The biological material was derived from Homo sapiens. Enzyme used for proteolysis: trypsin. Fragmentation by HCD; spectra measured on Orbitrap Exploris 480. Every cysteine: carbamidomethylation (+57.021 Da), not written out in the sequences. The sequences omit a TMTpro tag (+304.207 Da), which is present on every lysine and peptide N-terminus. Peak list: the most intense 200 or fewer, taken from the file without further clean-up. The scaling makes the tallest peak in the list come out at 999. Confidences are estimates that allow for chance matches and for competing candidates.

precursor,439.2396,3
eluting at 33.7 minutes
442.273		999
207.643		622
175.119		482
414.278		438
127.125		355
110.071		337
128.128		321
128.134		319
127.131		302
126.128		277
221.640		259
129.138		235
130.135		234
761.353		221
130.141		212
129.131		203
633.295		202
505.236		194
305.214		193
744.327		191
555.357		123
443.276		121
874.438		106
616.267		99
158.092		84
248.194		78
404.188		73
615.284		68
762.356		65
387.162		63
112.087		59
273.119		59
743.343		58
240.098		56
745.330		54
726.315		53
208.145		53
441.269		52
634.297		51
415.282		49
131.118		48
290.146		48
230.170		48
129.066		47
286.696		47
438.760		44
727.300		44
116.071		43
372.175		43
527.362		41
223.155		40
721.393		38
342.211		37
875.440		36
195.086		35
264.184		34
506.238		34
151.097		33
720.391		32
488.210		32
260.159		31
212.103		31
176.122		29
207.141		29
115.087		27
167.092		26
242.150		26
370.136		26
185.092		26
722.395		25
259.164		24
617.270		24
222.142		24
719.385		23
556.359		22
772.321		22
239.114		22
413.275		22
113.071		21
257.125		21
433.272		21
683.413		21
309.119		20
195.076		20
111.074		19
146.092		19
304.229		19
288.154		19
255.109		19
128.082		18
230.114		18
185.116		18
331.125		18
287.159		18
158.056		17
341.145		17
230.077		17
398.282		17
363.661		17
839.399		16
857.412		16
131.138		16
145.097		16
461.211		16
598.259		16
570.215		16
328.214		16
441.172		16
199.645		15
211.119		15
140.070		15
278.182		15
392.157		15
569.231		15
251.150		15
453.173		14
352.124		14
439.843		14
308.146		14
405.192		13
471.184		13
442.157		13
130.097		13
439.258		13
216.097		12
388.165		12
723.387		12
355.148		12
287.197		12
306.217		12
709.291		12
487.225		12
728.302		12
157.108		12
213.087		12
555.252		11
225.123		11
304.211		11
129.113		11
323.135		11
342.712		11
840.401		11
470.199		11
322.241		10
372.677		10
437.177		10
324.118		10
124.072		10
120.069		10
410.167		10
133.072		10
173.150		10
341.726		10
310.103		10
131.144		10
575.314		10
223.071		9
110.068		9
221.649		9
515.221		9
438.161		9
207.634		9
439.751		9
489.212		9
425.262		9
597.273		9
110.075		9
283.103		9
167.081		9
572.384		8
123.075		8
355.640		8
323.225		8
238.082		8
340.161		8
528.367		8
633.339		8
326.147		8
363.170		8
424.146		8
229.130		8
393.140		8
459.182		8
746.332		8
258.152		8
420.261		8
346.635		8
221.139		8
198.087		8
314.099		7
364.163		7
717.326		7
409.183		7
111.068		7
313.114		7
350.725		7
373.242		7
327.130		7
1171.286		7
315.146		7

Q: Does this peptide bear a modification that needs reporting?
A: The answer is no.

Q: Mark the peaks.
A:
y1 +R 175.119
y2 +D 290.146
y3 +N 404.188
y4 +T 505.236
y5 +Q 633.295
y6 +Q 761.353
y7 +I 874.438
b1 +H 442.273
b1++ 221.640
b2 +I 555.357
b2++ 278.182
b3 +Q 683.413
b3++ 342.211
y1-H2O 157.108
y1-NH3 158.092
y2-NH3 273.119
y3-NH3 387.162
y4-H2O 487.225
y4-NH3 488.210
y5-H2O 615.284
y5-NH3 616.267
y5-H2O++ 308.146
y6-H2O 743.343
y6-NH3 744.327
y6-H2O++ 372.175
y7-NH3 857.412
a1 414.278
a2 527.362
internal-TN-H2O 198.087
internal-QT-H2O 212.103
internal-TN 216.097
internal-QQ-CO 229.130
internal-ND 230.077
internal-QT 230.114
internal-IQ 242.150
internal-QQ 257.125
internal-TND-H2O 313.114
internal-TND 331.125
internal-QTND 459.182
Imm-H 110.071
Imm-R-NH3 112.087
Imm-R 129.113
whole tag 305.214
tag reporter 126.128
tag reporter 127.125
tag reporter 127.131
tag reporter 128.128
tag reporter 128.134
tag reporter 129.131
tag reporter 129.138
tag reporter 130.135
tag reporter 130.141
tag reporter 131.138
tag reporter 131.144
Imm-H 13C 111.074
y1 13C 176.122
b1++ 13C 222.142
whole tag 13C 306.217
b3++ 13C 342.712
y6-H2O++ 13C 372.677
y3-NH3 13C 388.165
y3 13C 405.192
a1 13C 415.282
b1 13C 443.276
y4-NH3 13C 489.212
y4 13C 506.238
a2 13C 528.367
b2 13C 556.359
y5-NH3 13C 617.270
y5 13C 634.297
y6-NH3 13C 745.330
y6-NH3 13C2 746.332
y6 13C 762.356
y7 13C 875.440

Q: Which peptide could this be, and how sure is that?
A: HIQQTNDR - almost certain

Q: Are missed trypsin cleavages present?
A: No missed cleavages.